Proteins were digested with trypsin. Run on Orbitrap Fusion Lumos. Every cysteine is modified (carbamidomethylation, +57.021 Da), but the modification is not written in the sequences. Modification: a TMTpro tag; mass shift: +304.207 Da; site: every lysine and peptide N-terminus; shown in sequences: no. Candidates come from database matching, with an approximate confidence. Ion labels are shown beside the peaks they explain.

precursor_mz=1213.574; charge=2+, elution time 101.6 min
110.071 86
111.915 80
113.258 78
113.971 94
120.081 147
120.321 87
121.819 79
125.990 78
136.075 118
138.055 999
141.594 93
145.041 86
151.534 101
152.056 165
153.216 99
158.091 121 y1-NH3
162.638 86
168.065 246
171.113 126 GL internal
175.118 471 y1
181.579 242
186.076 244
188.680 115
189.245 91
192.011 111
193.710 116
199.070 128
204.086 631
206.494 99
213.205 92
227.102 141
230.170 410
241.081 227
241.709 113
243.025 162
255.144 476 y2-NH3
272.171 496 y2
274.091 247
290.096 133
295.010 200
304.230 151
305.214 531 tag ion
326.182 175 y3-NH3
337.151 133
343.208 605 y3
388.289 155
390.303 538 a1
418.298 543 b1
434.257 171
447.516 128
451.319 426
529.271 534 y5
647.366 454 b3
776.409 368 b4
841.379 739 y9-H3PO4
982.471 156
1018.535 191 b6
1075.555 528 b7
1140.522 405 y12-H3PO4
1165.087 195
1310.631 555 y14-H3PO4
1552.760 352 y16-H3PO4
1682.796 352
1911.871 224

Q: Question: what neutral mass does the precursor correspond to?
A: M = (m/z − 1.00728) × 2 = 2425.133 Da.

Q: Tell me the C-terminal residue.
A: It is arginine (R).

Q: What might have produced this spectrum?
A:
1. INDELEGLGLEGGS(ph)EGEAPR (0.99)

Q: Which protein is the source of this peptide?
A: BEN domain-containing protein 3 (Bend3, Q6PAL0), residues 473 to 492.